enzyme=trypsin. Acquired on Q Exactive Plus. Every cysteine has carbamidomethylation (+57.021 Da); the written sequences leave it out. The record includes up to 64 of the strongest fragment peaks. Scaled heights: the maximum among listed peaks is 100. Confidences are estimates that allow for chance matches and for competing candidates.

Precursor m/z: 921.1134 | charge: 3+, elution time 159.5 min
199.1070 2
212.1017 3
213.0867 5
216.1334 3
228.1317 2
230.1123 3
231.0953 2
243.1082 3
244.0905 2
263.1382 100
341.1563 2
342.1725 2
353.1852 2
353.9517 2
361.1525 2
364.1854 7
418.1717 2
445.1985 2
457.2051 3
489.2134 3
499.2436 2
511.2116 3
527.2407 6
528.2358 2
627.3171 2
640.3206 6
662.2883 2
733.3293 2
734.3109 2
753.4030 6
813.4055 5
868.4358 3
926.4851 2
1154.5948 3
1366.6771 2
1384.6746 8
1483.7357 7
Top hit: ASKPGWWLLDTEVGENQVAGMQTPF (90%)
Elemental formula: C125H185N31O38S | Calculated mass: 2760.3218 Da | Error: -1.2 ppm | Explained intensity: 88% | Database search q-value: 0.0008 | Cleavage: one end was not made by the enzyme
Identified fragments:
mz,ion
199.1070,internal TP
212.1017,internal QT-H2O
213.0867,internal TE-H2O
216.1334,internal SK
228.1317,internal QV
230.1123,internal QT
231.0953,internal TE
243.1082,internal NQ
244.0905,internal EN
263.1382,y2
361.1525,internal MQT
364.1854,y3
418.1717,internal GMQT
527.2407,internal PGWW
627.3171,b6
640.3206,internal PGWWL
662.2883,y6-H2O
733.3293,y7-H2O
734.3109,y7-NH3
753.4030,internal PGWWLL
813.4055,b7
926.4851,b8
1154.5948,b10
1366.6771,b12-H2O
1384.6746,b12
1483.7357,b13